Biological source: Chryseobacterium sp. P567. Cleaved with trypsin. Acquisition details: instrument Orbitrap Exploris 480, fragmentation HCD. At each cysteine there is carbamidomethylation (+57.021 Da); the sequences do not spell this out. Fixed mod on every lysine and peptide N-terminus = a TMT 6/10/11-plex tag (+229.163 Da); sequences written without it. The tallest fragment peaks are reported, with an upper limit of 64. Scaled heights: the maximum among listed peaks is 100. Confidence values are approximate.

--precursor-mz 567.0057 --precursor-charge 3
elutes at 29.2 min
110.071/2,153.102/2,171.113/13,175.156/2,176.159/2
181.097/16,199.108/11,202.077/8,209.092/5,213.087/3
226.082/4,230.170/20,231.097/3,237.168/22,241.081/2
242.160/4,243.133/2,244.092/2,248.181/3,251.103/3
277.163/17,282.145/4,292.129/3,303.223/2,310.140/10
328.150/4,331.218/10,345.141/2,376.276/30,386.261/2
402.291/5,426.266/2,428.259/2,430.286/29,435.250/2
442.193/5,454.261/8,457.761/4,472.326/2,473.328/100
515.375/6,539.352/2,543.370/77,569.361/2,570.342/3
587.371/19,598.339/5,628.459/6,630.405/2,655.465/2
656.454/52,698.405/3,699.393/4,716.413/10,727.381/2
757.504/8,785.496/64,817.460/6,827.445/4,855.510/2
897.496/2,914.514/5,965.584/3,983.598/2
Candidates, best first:
1. TVLIEPTENPK 99%
Mass error: -1.0 ppm
Share of listed intensity explained: 86%
Backbone bonds with an ion: 10 of 10
Observed mass: 1697.995 Da
Peaks accounted for:
110.071/2 "?",153.102/2 "?",171.113/13 "internal PT-CO",175.156/2 "?",176.159/2 "?"
181.097/16 "internal PT-H2O",199.108/11 "internal PT",202.077/8 "?",209.092/5 "?",213.087/3 "internal TE-H2O"
226.082/4 "internal EN-H2O",230.170/20 "intact tag",231.097/3 "internal TE",237.168/22 "y2²⁺",241.081/2 "?"
242.160/4 "?",243.133/2 "internal IE",244.092/2 "internal EN",248.181/3 "?",251.103/3 "?"
277.163/17 "?",282.145/4 "?",292.129/3 "?",303.223/2 "a1",310.140/10 "internal EPT-H2O"
328.150/4 "internal EPT",331.218/10 "b1",345.141/2 "internal TEN",376.276/30 "y1",386.261/2 "?"
402.291/5 "a2",426.266/2 "?",428.259/2 "?",430.286/29 "b2",435.250/2 "?"
442.193/5 "internal PTEN",454.261/8 "?",457.761/4 "y6²⁺",472.326/2 "?",473.328/100 "y2"
515.375/6 "a3",539.352/2 "?",543.370/77 "b3",569.361/2 "y3-H2O",570.342/3 "y3-NH3"
587.371/19 "y3",598.339/5 "?",628.459/6 "a4",630.405/2 "?",655.465/2 "?"
656.454/52 "b4",698.405/3 "y4-H2O",699.393/4 "y4-NH3",716.413/10 "y4",727.381/2 "?"
757.504/8 "a5",785.496/64 "b5",817.460/6 "y5",827.445/4 "?",855.510/2 "?"
897.496/2 "?",914.514/5 "y6",965.584/3 "b7-H2O",983.598/2 "b7"